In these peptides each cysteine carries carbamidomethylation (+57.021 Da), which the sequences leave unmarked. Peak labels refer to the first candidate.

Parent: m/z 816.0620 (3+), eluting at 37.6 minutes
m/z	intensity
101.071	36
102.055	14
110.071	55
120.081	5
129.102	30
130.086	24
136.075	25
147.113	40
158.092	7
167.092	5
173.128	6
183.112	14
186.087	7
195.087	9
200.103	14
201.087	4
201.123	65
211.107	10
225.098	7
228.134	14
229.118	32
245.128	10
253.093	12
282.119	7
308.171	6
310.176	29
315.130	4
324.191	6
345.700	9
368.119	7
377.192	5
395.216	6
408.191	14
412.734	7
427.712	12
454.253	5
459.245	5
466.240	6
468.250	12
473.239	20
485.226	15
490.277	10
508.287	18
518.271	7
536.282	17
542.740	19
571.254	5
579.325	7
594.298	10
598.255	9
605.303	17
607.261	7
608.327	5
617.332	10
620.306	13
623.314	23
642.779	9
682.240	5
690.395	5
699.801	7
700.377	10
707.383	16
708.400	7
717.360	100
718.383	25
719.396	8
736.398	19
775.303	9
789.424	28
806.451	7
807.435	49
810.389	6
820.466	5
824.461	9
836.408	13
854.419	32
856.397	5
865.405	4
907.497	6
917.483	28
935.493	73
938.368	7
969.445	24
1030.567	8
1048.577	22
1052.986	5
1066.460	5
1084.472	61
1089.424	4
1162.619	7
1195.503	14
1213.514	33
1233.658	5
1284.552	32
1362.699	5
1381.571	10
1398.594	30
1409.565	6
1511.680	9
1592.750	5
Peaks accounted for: y1 +K = 147.113 | y2 +Y = 310.176 | y3 +Y = 473.239 | y4 +F = 620.306 | y5 +P = 717.360 | y6 +H = 854.419 | y6++ = 427.712 | y7 +D = 969.445 | y7++ = 485.226 | y8 +N[Deamidated] = 1084.472 | y8++ = 542.740 | y9 +E = 1213.514 | y9++ = 607.261 | y10 +A = 1284.552 | y10++ = 642.779 | y11 +N = 1398.594 | y11++ = 699.801 | y12 +L = 1511.680 | y18++ = 1052.986 | b2 +EV = 229.118 | b5 +LGH = 536.282 | b6 +S = 623.314 | b7 +I = 736.398 | b8 +A = 807.435 | b9 +Q = 935.493 | b9++ = 468.250 | b10 +L = 1048.577 | b11 +N = 1162.619 | b12 +A = 1233.658 | b12++ = 617.332 | b13 +E = 1362.699 | b15 +N[Deamidated]D = 1592.750 | b16++ +H = 865.405 | y1-H2O = 129.102 | y1-NH3 = 130.086 | y8-H2O = 1066.460 | y9-H2O = 1195.503 | y9-H2O++ = 598.255 | y11-NH3 = 1381.571 | b2-H2O = 211.107 | b3-H2O = 324.191 | b5-H2O = 518.271 | b6-H2O = 605.303 | b7-H2O = 718.383 | b8-H2O = 789.424 | b8-H2O++ = 395.216 | b9-H2O = 917.483 | b9-H2O++ = 459.245 | b10-H2O = 1030.567 | b12-H2O++ = 608.327 | b16-H2O++ = 856.397 | a1 = 102.055 | a2 = 201.123 | a5 = 508.287 | a7 = 708.400 | a9 = 907.497 | p-NH3+++ = 810.389 | int. NA-CO = 158.092 | int. GH-CO = 167.092 | int. NA = 186.087 | int. GH = 195.087 | int. AQ = 200.103 | int. AE = 201.087 | int. HS = 225.098 | int. LN = 228.134 | int. PF = 245.128 | int. DH = 253.093 | int. GHS = 282.119 | int. LGH = 308.171 | int. NAE = 315.130 | int. N[Deamidated]DH = 368.119 | int. PFY = 408.191 | int. PFYY = 571.254 | Imm-Q = 101.071 | Imm-H = 110.071 | Imm-F = 120.081 | Imm-Y = 136.075
Top candidate: EVLGHSIAQLNAEN[Deamidated]DHPFYYK
Match confidence: confident
Alternative assignments: n/a
Molecular formula: C111H160N28O35
Precursor error: +1.7 ppm
Matched intensity: 88%
Organism: Mus musculus
Observed mass: 2445.164 Da

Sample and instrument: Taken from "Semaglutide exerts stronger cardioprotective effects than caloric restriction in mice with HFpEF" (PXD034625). Species sampled: Mus musculus. Recorded for this sample: material: blood plasma. Enzyme: trypsin. Acquired with HCD fragmentation.